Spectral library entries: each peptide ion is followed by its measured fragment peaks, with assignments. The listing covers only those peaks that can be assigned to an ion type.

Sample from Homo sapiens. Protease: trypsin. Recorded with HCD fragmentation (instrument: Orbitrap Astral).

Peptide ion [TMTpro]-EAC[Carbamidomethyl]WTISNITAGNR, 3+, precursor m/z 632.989
(159.091; 100) imm W
(175.118; 21) y1+
(184.071; 5) SN-H2O internal
(202.082; 21) SN internal
(288.133; 8) WT internal
(305.214; 13) tag ion
(315.166; 6) ISN internal
(329.156; 18) y3-NH3+
(346.182; 11) y3+
(406.261; 6) a1+
(417.219; 27) y4+
(434.256; 37) b1+
(477.300; 5) a2+
(501.240; 11) y5-NH3+
(505.296; 51) b2+
(518.267; 73) y5+
(631.353; 31) y6+
(637.329; 18) a3+
(665.321; 77) b3+
(745.394; 26) y7+
(823.408; 18) a4+
(832.425; 79) y8+
(851.408; 20) b4+
(927.499; 7) y9-H2O+
(928.486; 6) y9-NH3+
(934.445; 28) b5-H2O+
(945.519; 21) y9+
(952.450; 15) b5+
(1065.525; 10) b6+
Assignment confidence: 99%

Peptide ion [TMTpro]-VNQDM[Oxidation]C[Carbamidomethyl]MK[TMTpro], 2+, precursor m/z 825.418
(305.213; 74) tag ion
(376.287; 49) a1+
(404.282; 100) b1+
(451.320; 41) y1+
(518.326; 44) b2+
(618.388; 19) a3+
(646.386; 13) b3+
(742.390; 42) y3+
(761.415; 100) b4+
(844.444; 19) b5-CH4SO+
(889.436; 16) y4+
(940.453; 17) y5-CH4SO+
(1004.471; 36) y5+
(1068.472; 11) b6+
(1068.521; 14) y6-CH4SO+
(1182.559; 40) y7-CH4SO+
Assignment confidence: 98%

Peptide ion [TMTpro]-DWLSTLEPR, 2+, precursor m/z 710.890
(112.087; 7) imm R-NH3
(157.109; 2) y1-H2O+
(158.092; 2) y1-NH3+
(159.093; 2) imm W
(175.119; 20) y1+
(255.145; 18) y2-NH3+
(272.171; 100) y2+
(305.216; 3) tag ion
(384.187; 2) y3-NH3+
(401.214; 2) y3+
(420.240; 18) b1+
(514.300; 2) y4+
(597.335; 4) y5-H2O+
(606.320; 6) b2+
(615.352; 3) y5+
(701.884; 4) precursor-H2O++
(719.401; 7) b3+
(788.428; 5) b4-H2O+
(806.431; 2) b4+
(815.461; 2) y7+
(879.482; 2) a5+
(889.475; 9) b5-H2O+
(907.479; 4) b5+
(983.532; 2) y8-H2O+
(1001.539; 34) y8+
(1020.572; 4) b6+
Assignment confidence: 99%

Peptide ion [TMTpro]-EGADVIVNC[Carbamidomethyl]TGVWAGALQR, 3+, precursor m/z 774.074
(158.092; 4) y1-NH3+
(159.091; 8) imm W
(175.118; 23) y1+
(200.102; 3) AGA internal
(214.119; 5) VN internal
(242.149; 6) LQ internal
(275.081; 3) NC[Carbamidomethyl] internal
(286.151; 3) y2-NH3+
(303.178; 5) y2+
(399.235; 3) y3-NH3+
(416.262; 7) y3+
(434.255; 8) b1+
(487.299; 4) y4+
(544.319; 35) y5+
(562.312; 5) b3+
(615.357; 22) y6+
(677.342; 100) b4+
(748.417; 3) a5+
(776.409; 84) b5+
(784.406; 3) y7-NH3+
(801.435; 46) y7+
(861.502; 4) a6+
(889.493; 51) b6+
(900.502; 6) y8+
(957.523; 23) y9+
(988.562; 18) b7+
(1058.573; 14) y10+
(1102.614; 5) b8+
(1218.599; 10) y11+
(1315.620; 4) y12-NH3+
(1332.644; 26) y12+
(1431.727; 8) y13+
Assignment confidence: 99%